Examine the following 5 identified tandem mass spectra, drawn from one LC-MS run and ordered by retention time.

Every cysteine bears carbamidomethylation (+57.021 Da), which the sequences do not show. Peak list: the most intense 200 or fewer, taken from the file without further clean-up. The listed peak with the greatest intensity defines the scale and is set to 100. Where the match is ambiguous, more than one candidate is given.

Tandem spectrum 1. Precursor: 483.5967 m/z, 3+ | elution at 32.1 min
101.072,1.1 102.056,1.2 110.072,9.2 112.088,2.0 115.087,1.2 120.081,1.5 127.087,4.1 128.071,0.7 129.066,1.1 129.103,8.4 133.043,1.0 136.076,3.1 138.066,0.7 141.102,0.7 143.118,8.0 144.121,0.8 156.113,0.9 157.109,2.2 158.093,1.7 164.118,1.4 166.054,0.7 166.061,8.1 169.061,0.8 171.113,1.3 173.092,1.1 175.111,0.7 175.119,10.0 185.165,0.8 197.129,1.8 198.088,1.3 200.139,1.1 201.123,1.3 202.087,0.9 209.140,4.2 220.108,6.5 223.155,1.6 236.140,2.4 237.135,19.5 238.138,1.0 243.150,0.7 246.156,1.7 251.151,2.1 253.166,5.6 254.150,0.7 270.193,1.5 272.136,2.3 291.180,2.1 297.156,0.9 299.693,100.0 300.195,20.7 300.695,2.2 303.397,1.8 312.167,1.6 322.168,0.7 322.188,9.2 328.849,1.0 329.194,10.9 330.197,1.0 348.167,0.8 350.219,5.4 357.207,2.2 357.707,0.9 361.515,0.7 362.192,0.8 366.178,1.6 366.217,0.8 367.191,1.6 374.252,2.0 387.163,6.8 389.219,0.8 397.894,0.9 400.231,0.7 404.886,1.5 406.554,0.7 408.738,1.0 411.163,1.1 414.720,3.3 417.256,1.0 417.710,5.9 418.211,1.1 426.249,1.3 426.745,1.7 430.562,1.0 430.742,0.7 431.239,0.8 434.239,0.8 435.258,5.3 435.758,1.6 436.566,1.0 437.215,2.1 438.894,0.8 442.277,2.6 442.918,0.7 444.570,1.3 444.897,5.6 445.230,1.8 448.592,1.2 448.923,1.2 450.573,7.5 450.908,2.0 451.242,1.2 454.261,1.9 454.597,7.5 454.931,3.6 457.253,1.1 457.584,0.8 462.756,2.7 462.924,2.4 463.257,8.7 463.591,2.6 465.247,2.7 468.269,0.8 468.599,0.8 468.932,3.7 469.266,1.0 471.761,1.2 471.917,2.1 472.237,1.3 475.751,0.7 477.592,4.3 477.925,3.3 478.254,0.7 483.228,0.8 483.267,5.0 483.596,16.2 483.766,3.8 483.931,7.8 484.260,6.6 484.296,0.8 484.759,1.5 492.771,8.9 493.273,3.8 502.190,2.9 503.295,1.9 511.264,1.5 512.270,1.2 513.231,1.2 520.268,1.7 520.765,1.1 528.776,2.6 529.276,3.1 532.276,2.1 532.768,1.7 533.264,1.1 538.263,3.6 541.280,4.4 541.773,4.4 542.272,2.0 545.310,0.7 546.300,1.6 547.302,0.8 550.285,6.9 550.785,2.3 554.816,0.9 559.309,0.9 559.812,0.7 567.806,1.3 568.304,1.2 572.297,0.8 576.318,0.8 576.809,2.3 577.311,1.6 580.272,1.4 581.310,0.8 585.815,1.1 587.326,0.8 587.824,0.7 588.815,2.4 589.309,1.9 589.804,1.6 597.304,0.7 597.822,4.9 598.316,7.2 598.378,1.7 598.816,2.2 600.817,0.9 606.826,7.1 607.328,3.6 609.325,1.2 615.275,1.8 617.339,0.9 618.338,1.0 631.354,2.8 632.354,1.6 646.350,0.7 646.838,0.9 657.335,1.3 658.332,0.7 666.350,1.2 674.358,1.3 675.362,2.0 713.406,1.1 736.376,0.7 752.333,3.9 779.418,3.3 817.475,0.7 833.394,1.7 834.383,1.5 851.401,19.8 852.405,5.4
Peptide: VHLDDRDIRPGR
Match probability: 99%
Monoisotopic mass: 1447.7644 Da; Precursor error: +2.7 ppm; Matched intensity: 59%; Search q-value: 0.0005
Fragment matches: 110.072 (immonium H); 112.088 (immonium R-NH3); 157.109 (y1-H2O); 158.093 (y1-NH3); 175.119 (y1); 209.140 (a2); 223.155 (int(HL-CO)); 237.135 (b2); 238.138 (b2+i); 243.150 (y4²⁺); 251.151 (int(HL)); 270.193 (int(IR)); 272.136 (int(DR)); 291.180 (y5-NH3²⁺); 299.693 (y5²⁺); 300.195 (y5²⁺+i); 300.695 (y5²⁺+2i); 312.167 (y3-NH3); 329.194 (y3); 330.197 (y3+i); 350.219 (b3); 357.207 (y6²⁺); 357.707 (y6²⁺+i); 366.178 (int(HLD)); 367.191 (y9³⁺); 387.163 (int(DDR)); 404.886 (y10³⁺); 426.249 (y7-H2O²⁺); 426.745 (y7-NH3²⁺); 435.258 (y7²⁺); 435.758 (y7²⁺+i); 450.573 (y11³⁺); 450.908 (y11³⁺+i); 451.242 (y11³⁺+2i); 465.247 (b4); 468.269 (y4-NH3); 477.592 (precursor-H2O³⁺); 477.925 (precursor-H2O³⁺+i); 478.254 (precursor-H2O³⁺+2i); 483.596 (precursor³⁺); 483.931 (precursor³⁺+i); 492.771 (y8²⁺); 493.273 (y8²⁺+i); 502.190 (int(DDRD)); 541.280 (y9-H2O²⁺); 541.773 (y9-NH3²⁺); 542.272 (y9-NH3²⁺+i); 550.285 (y9²⁺); 550.785 (y9²⁺+i); 580.272 (b5); 597.822 (y10-H2O²⁺); 598.316 (y10-NH3²⁺); 598.378 (y5); 598.816 (y10-NH3²⁺+i); 606.826 (y10²⁺); 607.328 (y10²⁺+i); 609.325 (b10²⁺); 666.350 (y11-H2O²⁺); 675.362 (y11²⁺); 713.406 (y6); 736.376 (b6); 833.394 (b7-H2O); 834.383 (b7-NH3); 851.401 (b7); 852.405 (b7+i)

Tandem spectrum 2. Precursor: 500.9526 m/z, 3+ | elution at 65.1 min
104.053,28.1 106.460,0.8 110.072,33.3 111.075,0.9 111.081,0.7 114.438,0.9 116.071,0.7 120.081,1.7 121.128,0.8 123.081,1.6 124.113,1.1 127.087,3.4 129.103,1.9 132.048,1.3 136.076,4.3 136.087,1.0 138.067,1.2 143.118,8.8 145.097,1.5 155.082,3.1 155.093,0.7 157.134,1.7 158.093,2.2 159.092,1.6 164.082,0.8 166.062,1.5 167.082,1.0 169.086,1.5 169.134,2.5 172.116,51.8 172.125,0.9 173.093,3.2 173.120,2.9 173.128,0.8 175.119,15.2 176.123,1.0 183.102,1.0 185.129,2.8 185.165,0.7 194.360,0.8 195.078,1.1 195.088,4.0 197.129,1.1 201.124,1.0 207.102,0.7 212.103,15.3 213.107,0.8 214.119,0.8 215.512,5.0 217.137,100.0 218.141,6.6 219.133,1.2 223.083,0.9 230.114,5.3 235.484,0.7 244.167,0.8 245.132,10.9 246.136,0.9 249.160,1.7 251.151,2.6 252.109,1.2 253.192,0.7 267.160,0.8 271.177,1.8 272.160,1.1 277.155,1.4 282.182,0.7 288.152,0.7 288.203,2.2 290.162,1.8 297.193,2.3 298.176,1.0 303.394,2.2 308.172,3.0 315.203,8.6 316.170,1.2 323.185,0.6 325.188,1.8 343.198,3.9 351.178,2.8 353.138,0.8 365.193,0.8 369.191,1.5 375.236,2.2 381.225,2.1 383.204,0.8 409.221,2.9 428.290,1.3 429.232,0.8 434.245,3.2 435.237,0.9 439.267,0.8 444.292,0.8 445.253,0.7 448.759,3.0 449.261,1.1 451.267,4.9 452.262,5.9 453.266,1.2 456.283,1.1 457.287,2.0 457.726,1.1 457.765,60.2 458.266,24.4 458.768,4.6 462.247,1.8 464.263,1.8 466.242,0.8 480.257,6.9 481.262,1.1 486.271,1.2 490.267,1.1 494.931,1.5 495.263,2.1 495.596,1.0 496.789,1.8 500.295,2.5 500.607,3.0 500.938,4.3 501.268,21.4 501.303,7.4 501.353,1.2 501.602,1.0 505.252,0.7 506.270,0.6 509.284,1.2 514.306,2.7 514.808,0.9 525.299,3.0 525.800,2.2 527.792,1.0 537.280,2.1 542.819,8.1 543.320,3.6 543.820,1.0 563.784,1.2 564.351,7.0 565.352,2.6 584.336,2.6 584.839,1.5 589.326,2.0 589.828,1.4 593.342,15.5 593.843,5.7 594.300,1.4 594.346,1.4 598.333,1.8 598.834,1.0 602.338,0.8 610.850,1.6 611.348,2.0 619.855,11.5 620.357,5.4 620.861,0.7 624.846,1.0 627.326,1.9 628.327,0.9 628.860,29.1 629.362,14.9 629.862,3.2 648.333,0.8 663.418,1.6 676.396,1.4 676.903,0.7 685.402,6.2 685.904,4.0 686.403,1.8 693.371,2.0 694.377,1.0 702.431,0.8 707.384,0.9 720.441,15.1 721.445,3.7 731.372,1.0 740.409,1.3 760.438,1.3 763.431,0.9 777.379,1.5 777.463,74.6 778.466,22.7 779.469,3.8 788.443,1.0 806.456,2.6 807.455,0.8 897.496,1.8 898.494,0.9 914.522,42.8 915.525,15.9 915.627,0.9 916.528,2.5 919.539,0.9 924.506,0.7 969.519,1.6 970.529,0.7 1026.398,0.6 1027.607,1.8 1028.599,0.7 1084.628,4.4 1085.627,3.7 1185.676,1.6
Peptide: MIATGIHGGVIYIR
Match probability: 99%
Monoisotopic mass: 1499.8283 Da; Precursor error: +5.1 ppm; Matched intensity: 72%; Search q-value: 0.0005
Fragment matches: 104.053 (immonium M); 110.072 (immonium H); 111.075 (immonium H+i); 136.076 (immonium Y); 145.097 (int(AT-CO)); 155.082 (int(AT-H2O)); 157.134 (int(IA-CO)); 158.093 (y1-NH3); 173.093 (int(AT)); 175.119 (y1); 176.123 (y1+i); 185.129 (int(IA)); 195.088 (int(HG)); 212.103 (int(ATG-H2O)); 213.107 (int(ATG-H2O)+i); 214.119 (int(GGV)); 217.137 (a2); 218.141 (a2+i); 230.114 (int(ATG)); 245.132 (b2); 246.136 (b2+i); 249.160 (int(IY-CO)); 251.151 (int(IH)); 252.109 (int(HGG)); 271.177 (y2-NH3); 272.160 (int(TGI)); 277.155 (int(IY)); 288.203 (y2); 308.172 (int(GIH)); 316.170 (b3); 343.198 (int(IATG)); 351.178 (int(HGGV)); 365.193 (int(GIHG)); 409.221 (int(TGIH)); 434.245 (y3-NH3); 451.267 (y3); 457.765 (y8²⁺); 458.266 (y8²⁺+i); 458.768 (y8²⁺+2i); 514.306 (y9²⁺); 514.808 (y9²⁺+i); 542.819 (y10²⁺); 543.320 (y10²⁺+i); 543.820 (y10²⁺+2i); 564.351 (y4); 565.352 (y4+i); 584.336 (y11-H2O²⁺); 584.839 (y11-H2O²⁺+i); 593.342 (y11²⁺); 593.843 (y11²⁺+i); 594.346 (y11²⁺+2i); 619.855 (y12-H2O²⁺); 620.357 (y12-H2O²⁺+i); 620.861 (y12-H2O²⁺+2i); 628.860 (y12²⁺); 629.362 (y12²⁺+i); 629.862 (y12²⁺+2i); 663.418 (y5); 676.396 (y13-H2O²⁺); 676.903 (y13-H2O²⁺+i); 685.402 (y13²⁺); 685.904 (y13²⁺+i); 686.403 (y13²⁺+2i); 720.441 (y6); 721.445 (y6+i); 760.438 (y7-NH3); 777.463 (y7); 778.466 (y7+i); 779.469 (y7+2i); 897.496 (y8-NH3); 898.494 (y8-NH3+i); 914.522 (y8); 915.525 (y8+i); 916.528 (y8+2i); 1027.607 (y9); 1084.628 (y10); 1085.627 (y10+i); 1185.676 (y11)

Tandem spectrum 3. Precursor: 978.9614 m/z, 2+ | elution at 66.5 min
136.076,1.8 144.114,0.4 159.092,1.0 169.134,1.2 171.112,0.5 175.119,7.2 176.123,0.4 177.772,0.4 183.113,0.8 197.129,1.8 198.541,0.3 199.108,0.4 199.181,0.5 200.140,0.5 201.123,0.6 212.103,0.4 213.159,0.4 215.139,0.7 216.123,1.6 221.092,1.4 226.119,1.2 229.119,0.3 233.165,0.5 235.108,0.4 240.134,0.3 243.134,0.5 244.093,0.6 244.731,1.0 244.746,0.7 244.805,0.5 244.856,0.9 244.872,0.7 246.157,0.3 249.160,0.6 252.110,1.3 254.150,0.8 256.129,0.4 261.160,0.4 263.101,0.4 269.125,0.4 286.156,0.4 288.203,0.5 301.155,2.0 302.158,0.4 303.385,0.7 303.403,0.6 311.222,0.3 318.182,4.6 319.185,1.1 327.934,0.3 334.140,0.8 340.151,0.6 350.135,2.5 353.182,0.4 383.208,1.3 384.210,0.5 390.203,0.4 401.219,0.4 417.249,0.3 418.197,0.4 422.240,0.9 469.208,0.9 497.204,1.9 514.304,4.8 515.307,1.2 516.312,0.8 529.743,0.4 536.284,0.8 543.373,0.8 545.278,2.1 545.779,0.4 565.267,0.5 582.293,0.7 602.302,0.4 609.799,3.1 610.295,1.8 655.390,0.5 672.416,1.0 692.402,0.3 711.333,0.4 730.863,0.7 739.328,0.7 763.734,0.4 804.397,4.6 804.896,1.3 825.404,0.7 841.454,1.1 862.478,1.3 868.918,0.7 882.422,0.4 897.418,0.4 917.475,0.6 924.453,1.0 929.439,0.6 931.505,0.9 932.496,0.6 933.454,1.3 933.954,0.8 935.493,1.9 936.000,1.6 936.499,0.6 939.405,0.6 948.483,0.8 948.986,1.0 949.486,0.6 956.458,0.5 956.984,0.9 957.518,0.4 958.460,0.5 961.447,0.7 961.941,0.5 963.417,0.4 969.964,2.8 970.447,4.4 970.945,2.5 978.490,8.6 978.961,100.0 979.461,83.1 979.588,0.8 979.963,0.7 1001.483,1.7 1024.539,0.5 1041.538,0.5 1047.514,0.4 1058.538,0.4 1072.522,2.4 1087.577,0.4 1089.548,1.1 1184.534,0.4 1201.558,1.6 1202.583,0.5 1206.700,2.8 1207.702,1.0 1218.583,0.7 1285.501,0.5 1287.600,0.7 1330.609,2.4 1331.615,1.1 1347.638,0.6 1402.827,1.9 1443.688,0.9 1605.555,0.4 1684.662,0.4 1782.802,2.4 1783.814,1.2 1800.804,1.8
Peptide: YGEFIEEACGEEVLRR
Match probability: 99%
Monoisotopic mass: 1955.9047 Da; Precursor error: +1.8 ppm; Matched intensity: 74%; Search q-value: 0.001
Fragment matches: 136.076 (immonium Y); 175.119 (y1); 176.123 (y1+i); 201.123 (int(EV-CO)); 213.159 (int(VL)); 215.139 (int(IE-CO)); 221.092 (b2); 229.119 (int(EV)); 233.165 (int(FI-CO)); 243.134 (int(IE)); 261.160 (int(FI)); 334.140 (int(GEF)); 350.135 (b3); 390.203 (int(EFI)); 469.208 (a4); 497.204 (b4); 543.373 (y4); 545.278 (y9²⁺); 545.779 (y9²⁺+i); 609.799 (y10²⁺); 610.295 (y10²⁺+i); 655.390 (y5-NH3); 672.416 (y5); 711.333 (a6); 730.863 (y12²⁺); 739.328 (b6); 804.397 (y13²⁺); 804.896 (y13²⁺+i); 841.454 (y7-NH3); 868.918 (y14²⁺); 939.405 (b8); 969.964 (precursor-H2O²⁺); 970.447 (precursor-NH3²⁺); 970.945 (precursor-NH3²⁺+i); 978.961 (precursor²⁺); 979.461 (precursor²⁺+i); 979.963 (precursor²⁺+2i); 1001.483 (y8-NH3); 1072.522 (y9-NH3); 1089.548 (y9); 1201.558 (y10-NH3); 1218.583 (y10); 1285.501 (b11); 1330.609 (y11-NH3); 1331.615 (y11-NH3+i); 1347.638 (y11); 1443.688 (y12-NH3); 1782.802 (b15); 1783.814 (b15+i)

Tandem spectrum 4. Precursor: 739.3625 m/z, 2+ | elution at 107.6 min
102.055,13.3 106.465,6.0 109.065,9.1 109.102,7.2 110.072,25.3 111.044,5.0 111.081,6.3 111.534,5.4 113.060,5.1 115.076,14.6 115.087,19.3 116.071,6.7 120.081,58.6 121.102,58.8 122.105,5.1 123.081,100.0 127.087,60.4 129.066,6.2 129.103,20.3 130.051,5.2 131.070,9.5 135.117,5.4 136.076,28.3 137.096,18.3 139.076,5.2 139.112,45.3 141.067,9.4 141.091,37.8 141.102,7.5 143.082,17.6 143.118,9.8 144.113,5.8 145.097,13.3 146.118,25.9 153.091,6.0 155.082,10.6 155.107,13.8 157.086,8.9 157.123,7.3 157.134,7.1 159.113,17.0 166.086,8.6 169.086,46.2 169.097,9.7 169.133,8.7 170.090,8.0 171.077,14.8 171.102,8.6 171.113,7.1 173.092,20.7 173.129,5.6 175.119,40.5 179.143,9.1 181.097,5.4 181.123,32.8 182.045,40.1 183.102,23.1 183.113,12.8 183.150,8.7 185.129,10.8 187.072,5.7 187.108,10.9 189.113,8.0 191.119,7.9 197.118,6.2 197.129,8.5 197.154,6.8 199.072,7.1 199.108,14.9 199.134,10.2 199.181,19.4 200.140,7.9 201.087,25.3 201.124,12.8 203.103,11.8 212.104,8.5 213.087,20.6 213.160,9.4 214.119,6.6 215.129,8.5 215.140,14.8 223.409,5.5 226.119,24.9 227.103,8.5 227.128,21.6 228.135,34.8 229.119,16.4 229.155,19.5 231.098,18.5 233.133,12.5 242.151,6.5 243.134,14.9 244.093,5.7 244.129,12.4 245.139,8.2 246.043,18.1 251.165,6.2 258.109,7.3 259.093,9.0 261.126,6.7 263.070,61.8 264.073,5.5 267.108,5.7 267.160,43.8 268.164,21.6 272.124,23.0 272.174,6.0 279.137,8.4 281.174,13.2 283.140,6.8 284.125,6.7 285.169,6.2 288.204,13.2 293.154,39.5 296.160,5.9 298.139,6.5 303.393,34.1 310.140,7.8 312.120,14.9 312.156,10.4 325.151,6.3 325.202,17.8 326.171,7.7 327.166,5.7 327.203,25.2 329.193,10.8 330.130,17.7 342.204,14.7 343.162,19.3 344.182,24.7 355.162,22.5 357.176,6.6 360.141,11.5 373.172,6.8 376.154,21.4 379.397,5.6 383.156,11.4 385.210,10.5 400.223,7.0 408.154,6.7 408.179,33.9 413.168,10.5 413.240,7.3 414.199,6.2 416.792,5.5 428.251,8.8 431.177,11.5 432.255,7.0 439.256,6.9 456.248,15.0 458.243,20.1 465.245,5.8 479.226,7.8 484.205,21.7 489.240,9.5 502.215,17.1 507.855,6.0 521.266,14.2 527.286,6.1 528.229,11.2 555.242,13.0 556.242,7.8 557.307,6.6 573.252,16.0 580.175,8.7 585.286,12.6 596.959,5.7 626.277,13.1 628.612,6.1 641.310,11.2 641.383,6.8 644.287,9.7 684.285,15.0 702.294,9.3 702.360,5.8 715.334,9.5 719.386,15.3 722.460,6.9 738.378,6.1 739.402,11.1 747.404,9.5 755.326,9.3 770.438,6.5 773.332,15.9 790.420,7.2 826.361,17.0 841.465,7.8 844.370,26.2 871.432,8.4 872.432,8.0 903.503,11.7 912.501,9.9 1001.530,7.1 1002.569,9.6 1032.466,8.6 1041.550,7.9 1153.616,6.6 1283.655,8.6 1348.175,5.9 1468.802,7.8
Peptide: AATEEAAEALIEM(ox)L
Match probability: 90%
Monoisotopic mass: 1476.7018 Da; Precursor error: +5.9 ppm; Matched intensity: 15%; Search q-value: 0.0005
Fragment matches: 102.055 (immonium E); 115.087 (a2); 143.082 (b2); 215.140 (y2-CH4SO); 226.119 (b3-H2O); 244.129 (b3); 261.126 (y2-H2O); 279.137 (y2); 344.182 (y3-CH4SO); 355.162 (b4-H2O); 373.172 (b4); 408.179 (y3); 484.205 (b5-H2O); 502.215 (b5); 521.266 (y4); 555.242 (b6-H2O); 556.242 (b6-H2O+i); 573.252 (b6); 626.277 (b7-H2O); 641.383 (y6-CH4SO); 644.287 (b7); 755.326 (b8-H2O); 773.332 (b8); 826.361 (b9-H2O); 841.465 (y8-CH4SO); 844.370 (b9); 912.501 (y9-CH4SO); 1041.550 (y10-CH4SO)

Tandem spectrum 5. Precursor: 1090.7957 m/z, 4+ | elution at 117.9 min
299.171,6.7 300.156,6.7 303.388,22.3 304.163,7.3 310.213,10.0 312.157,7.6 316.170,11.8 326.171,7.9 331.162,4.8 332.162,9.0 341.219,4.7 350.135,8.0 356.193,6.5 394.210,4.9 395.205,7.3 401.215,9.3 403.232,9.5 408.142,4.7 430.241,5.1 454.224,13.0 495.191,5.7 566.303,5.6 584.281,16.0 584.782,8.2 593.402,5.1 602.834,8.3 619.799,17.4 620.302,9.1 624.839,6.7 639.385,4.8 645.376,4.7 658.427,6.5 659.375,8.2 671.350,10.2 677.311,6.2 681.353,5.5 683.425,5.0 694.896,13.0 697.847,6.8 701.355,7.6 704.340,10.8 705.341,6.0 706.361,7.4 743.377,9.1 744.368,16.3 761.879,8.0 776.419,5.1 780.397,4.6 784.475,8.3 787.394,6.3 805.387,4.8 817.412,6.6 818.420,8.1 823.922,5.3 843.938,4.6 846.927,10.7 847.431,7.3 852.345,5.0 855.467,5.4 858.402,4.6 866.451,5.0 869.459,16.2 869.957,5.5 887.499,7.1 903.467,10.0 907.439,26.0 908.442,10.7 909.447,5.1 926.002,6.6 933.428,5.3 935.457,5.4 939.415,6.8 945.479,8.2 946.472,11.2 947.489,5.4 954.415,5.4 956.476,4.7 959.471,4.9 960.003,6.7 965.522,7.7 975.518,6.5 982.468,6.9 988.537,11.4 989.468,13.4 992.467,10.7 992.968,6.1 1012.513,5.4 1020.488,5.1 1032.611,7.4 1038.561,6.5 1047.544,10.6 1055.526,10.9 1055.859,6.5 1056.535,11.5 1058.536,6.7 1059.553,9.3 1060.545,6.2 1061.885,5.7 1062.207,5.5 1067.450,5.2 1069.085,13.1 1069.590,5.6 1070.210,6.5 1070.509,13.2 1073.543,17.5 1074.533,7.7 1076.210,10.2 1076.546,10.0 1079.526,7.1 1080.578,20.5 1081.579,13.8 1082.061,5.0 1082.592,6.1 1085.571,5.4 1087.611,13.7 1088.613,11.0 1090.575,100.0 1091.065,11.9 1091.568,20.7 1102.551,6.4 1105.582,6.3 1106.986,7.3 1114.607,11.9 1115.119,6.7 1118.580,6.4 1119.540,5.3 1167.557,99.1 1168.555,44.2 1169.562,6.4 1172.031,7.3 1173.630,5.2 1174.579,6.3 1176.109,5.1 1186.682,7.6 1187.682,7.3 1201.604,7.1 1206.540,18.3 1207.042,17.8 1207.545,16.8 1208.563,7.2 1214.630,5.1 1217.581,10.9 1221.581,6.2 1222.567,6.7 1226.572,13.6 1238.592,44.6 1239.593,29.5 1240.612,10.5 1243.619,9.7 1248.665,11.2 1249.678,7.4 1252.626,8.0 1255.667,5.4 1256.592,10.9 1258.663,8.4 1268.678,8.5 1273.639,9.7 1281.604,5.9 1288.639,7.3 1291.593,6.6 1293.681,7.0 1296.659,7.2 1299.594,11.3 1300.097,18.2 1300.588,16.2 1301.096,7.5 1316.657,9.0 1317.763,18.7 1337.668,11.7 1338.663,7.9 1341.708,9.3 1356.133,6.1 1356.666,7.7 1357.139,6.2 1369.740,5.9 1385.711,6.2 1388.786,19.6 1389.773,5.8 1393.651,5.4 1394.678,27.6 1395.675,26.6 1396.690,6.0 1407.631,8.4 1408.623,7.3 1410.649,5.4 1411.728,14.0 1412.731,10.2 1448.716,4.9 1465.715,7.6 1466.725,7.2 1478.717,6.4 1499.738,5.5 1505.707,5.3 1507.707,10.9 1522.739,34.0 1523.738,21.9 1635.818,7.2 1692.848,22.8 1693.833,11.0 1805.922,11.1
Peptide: IAMYEDEITEENTHVEIDPLVILGIGAGVAPYPEHNSAPR
Match probability: 90%
Monoisotopic mass: 4359.1369 Da; Precursor error: +3.8 ppm; Matched intensity: 35%; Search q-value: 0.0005
Fragment matches: 299.171 (int(GIGA)); 310.213 (int(PLV)); 316.170 (b3); 326.171 (int(IDP)); 332.162 (int(APY)); 341.219 (int(LGIG)); 408.142 (int(YED)); 430.241 (y4); 454.224 (y8²⁺); 495.191 (int(AMYE)); 584.281 (y10²⁺); 584.782 (y10²⁺+i); 593.402 (int(PLVILG)); 619.799 (y11²⁺); 620.302 (y11²⁺+i); 681.353 (y6); 697.847 (y13²⁺); 761.879 (y15²⁺); 818.420 (y16²⁺); 846.927 (y17²⁺); 847.431 (y17²⁺+i); 852.345 (b7); 903.467 (y18²⁺); 907.439 (y8); 908.442 (y8+i); 909.447 (y8+2i); 960.003 (y19²⁺); 1070.509 (y9); 1106.986 (b19-NH3²⁺); 1114.607 (y22²⁺); 1167.557 (y10); 1168.555 (y10+i); 1169.562 (y10+2i); 1172.031 (b20²⁺); 1221.581 (b21²⁺); 1238.592 (y11); 1239.593 (y11+i); 1337.668 (y12); 1338.663 (y12+i); 1394.678 (y13); 1395.675 (y13+i); 1396.690 (y13+2i); 1448.716 (y14-NH3); 1465.715 (y14); 1466.725 (y14+i); 1505.707 (y15-NH3); 1522.739 (y15); 1523.738 (y15+i); 1635.818 (y16); 1692.848 (y17); 1805.922 (y18)

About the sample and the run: Sample organism: Methanococcus maripaludis. Sample conditions: strain: JJ (DSM 2067); genome: CP026606; material: cells; medium: McSe medium. The proteins had been digested by trypsin. Instrument: Q Exactive; fragmentation: HCD.